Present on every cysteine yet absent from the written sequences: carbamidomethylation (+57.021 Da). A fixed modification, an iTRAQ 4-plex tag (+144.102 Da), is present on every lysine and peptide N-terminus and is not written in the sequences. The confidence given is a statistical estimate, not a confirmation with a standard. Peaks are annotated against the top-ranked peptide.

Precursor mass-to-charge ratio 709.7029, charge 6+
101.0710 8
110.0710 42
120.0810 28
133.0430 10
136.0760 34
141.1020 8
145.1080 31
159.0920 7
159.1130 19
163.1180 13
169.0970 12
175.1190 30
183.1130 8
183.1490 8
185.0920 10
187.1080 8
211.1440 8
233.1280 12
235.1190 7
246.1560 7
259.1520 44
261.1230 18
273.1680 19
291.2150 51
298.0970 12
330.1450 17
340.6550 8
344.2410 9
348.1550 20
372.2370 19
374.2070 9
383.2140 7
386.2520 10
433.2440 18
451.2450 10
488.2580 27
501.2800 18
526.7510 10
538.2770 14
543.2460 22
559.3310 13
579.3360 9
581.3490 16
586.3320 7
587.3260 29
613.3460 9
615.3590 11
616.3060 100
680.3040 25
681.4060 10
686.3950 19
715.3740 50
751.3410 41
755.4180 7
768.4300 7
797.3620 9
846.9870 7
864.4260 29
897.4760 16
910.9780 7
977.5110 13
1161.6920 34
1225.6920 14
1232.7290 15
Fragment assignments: y1 +R 175.1190, y2 +A 246.1560, y3 +H 383.2140, y4 +C 543.2460, y5 +H 680.3040, y5²⁺ 340.6550, y6 +A 751.3410, y7 +I 864.4260, y8 +L 977.5110, b1 +Q 273.1680, b2 +I 386.2520, b3 +D 501.2800, b4 +D 616.3060, b5 +V 715.3740, b7-H2O 897.4760, int. PA-CO 141.1020, int. SV-CO 159.1130, int. PA 169.0970, int. SV 187.1080, int. PY-CO 233.1280, int. HP 235.1190, int. PY 261.1230, int. CH 298.0970, int. PYL 374.2070, immonium Q 101.0710, immonium H 110.0710, immonium C(cam) 133.0430, immonium Y 136.0760, cleaved tag 145.1080
Proposed peptides:
#1 QIDDVLSVASVRPAVLQVECHPYLAQNELIAHCHAR, 0.90
Molecular formula: C182[13C]3H298N55[15N]O55S2
Monoisotopic mass: 4252.1756 Da
Matched intensity: 53%
Bond coverage: 13 of 35
Protein match: Aldo-keto reductase family 1 member A1 (Akr1a1, Q9JII6)
Protein positions: 168-203
Protein's organism: Mus musculus
Precursor neutral mass: 4252.174 Da
Stretches of unproven order: L6-E28

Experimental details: The sample derives from Mus musculus. Conditions of this sample: material: sperm; itraq mix: Cmtm4 knockout and wild type. enzyme=trypsin. The peptides were measured on Q Exactive.